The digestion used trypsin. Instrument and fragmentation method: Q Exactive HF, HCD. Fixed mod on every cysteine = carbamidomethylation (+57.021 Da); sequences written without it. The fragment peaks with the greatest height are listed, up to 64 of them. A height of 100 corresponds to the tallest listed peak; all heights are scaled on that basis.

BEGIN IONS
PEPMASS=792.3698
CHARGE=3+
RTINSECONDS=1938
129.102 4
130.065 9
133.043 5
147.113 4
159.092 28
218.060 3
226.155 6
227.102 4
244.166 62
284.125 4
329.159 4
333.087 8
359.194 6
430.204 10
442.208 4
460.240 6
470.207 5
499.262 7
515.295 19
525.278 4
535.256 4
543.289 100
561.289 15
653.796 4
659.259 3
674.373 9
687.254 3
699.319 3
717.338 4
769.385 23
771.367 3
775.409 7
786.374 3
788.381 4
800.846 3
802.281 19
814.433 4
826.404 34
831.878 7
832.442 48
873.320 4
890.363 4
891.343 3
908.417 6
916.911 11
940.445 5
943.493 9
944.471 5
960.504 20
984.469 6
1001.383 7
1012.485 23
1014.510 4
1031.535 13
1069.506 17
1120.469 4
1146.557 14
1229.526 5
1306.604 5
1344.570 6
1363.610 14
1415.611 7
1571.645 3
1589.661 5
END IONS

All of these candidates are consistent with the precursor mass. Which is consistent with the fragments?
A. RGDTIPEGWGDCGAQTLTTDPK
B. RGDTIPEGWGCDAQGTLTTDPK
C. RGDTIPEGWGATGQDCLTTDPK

B, which is RGDTIPEGWGCDAQGTLTTDPK. The matched b and y ions number 22 for A, 26 for B and 19 for C.

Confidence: very strong
Fragment annotation:
- y1, 147.113
- y2, 244.166
- y3, 359.194
- y4, 460.240
- y5, 561.289
- y6, 674.373
- y8, 832.442
- y9, 960.504
- y10, 1031.535
- y11, 1146.557
- y12, 1306.604
- y12^2+, 653.796
- y13, 1363.610
- y17^2+, 916.911
- b3, 329.159
- b4, 430.204
- b5, 543.289
- b7, 769.385
- b8, 826.404
- b9, 1012.485
- b10, 1069.506
- b10^2+, 535.256
- b11, 1229.526
- b12, 1344.570
- b13, 1415.611
- b15^2+, 800.846
- y1-18, 129.102
- y2-18, 226.155
- y8-18, 814.433
- y10-17, 1014.510
- b5-18, 525.278
- a5, 515.295
- parent-18^3+, 786.374
- int(GC), 218.060
- int(PE), 227.102
- int(PEG), 284.125
- int(GCD), 333.087
- int(PEGW), 470.207
- int(PEGWGC), 687.254
- imm C(cam), 133.043
- imm W, 159.092